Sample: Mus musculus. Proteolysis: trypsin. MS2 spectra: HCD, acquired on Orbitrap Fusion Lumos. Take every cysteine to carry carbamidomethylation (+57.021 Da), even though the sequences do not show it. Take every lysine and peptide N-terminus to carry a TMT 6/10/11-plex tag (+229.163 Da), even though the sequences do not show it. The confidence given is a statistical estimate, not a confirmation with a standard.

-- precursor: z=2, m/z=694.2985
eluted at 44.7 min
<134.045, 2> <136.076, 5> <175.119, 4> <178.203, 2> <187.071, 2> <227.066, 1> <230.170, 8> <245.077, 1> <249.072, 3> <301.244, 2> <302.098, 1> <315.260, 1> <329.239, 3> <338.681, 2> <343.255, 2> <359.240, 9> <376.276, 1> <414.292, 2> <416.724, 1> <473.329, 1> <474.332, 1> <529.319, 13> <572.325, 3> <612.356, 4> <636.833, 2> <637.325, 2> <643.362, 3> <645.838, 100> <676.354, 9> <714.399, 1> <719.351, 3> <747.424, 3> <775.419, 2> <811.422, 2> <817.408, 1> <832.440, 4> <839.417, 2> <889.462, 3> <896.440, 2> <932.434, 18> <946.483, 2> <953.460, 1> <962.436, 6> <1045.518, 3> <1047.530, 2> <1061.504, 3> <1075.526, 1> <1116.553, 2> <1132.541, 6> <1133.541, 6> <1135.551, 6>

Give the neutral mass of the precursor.
M = (m/z − 1.00728) × 2 = 1386.582 Da.

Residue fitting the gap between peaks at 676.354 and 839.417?
The interval measures 163.063 and matches tyrosine (Y), residue mass 163.063.

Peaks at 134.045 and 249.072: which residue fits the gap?
A difference of 115.027 is observed; it matches aspartate (D), residue mass 115.027.

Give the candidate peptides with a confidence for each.
LADM[+15.9949]YGGGEDD
Assignment confidence: almost certain

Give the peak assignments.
{"y1": 134.05, "imm(Y)": 136.08, "tag ion": 230.17, "y2": 249.07, "a1": 315.26, "b1": 343.26, "b2": 414.29, "b3": 529.32, "b4-CH4SO": 612.36, "b4": 676.35, "b5-CH4SO": 775.42, "a5": 811.42, "b6-CH4SO": 832.44, "b5": 839.42, "b7-CH4SO": 889.46, "b6": 896.44, "b8-CH4SO": 946.48, "b7": 953.46, "b9-CH4SO": 1075.53}

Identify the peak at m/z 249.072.
The peak at m/z 249.072 is y2: the last 2 residues (DD), charge 1+.

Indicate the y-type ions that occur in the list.
y1 and y2.

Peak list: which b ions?
b1, b2, b3, b4, b5, b6 and b7.

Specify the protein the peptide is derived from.
Cadherin-1 (Cdh1, P09803), residues 874 to 884 (shared; other genes: 1).